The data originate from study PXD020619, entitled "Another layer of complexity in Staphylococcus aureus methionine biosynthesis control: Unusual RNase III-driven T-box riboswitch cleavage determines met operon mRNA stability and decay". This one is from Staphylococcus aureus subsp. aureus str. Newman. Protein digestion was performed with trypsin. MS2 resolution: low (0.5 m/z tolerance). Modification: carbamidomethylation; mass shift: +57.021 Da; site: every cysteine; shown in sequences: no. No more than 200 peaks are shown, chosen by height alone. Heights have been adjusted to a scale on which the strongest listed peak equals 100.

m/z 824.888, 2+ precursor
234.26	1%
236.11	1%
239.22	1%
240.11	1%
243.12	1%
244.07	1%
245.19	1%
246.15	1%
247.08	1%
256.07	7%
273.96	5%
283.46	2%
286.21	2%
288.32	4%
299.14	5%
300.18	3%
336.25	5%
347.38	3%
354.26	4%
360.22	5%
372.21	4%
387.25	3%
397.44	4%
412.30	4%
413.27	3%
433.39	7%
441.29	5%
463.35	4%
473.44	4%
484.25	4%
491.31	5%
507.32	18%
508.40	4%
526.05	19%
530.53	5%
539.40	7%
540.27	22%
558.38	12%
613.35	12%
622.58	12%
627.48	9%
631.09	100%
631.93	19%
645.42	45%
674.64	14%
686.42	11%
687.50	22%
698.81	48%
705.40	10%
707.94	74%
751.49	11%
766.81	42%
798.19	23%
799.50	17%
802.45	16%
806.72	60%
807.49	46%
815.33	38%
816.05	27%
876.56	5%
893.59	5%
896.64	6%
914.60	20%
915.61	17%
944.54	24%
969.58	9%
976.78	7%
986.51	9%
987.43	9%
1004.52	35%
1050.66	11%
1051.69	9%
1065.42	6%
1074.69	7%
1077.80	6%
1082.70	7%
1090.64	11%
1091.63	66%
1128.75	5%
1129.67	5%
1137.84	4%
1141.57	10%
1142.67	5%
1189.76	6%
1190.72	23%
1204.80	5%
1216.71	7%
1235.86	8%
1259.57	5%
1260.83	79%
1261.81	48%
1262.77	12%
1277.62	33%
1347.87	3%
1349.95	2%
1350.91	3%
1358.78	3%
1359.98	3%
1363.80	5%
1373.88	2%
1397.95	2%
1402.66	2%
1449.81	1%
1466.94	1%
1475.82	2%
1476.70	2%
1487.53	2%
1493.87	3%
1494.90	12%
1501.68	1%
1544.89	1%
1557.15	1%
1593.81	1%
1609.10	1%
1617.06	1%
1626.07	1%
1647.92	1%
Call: FSHSVFNGQPDFMK[+8.0142]
Probability: 99%
Mods: a heavy SILAC label on K14; Theoretical neutral mass: 1647.7595 Da; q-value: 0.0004; Organism: Staphylococcus aureus; Observed mass: 1647.761 Da; Order not shown by the fragments: N7-G8, P10-D11, M13-K14
Interpreted peaks:
- 286.21: y(2)+
- 354.26: b(3)-H2O+
- 372.21: b(3)+
- 433.39: y(3)+
- 441.29: b(4)-H2O+
- 540.27: b(5)-H2O+
- 558.38: b(5)+
- 627.48: y(5)-H2O+
- 645.42: y(5)+
- 687.50: b(6)-H2O+
- 705.40: b(6)+
- 707.94: y(12)++
- 751.49: y(13)++
- 802.45: b(7)-NH3+
- 816.05: precursor-H2O++
- 876.56: b(8)+
- 944.54: y(8)+
- 986.51: b(9)-H2O+
- 987.43: b(9)-NH3+
- 1004.52: b(9)+
- 1091.63: y(9)+
- 1190.72: y(10)+
- 1216.71: b(11)+
- 1277.62: y(11)+
- 1363.80: b(12)+
- 1476.70: b(13)-H2O+